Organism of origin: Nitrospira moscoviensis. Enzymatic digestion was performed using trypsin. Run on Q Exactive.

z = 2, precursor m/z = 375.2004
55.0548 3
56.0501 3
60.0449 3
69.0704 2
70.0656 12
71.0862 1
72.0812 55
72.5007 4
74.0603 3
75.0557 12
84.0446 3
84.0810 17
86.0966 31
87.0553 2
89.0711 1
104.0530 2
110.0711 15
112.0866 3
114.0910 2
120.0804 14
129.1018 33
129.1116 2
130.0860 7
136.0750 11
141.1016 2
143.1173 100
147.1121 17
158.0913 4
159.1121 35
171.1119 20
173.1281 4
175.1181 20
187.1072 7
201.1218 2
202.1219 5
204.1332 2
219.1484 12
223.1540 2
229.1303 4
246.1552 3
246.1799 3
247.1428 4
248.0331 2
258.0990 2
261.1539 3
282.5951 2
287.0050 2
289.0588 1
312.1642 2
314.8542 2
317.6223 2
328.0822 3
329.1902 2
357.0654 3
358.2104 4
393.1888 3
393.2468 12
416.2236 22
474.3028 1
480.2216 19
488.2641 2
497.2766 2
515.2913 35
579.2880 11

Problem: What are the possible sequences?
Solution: GIVSM(ox)AR
Certainty: 99%
Other contenders: none

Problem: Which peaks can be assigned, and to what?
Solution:
S immonium: 60.0449
V immonium: 72.0812
L/I immonium: 86.0966
M immonium: 104.0530
R-17 immonium: 112.0866
R immonium: 129.1116
a2: 143.1173
y1-17: 158.0913
int(VS-28): 159.1121
b2: 171.1119
y1: 175.1181
int(VS): 187.1072
y2-17: 229.1303
y2: 246.1552
y3-64: 329.1902
y3: 393.1888
y4-64: 416.2236
y4: 480.2216
y5-64: 515.2913
y5: 579.2880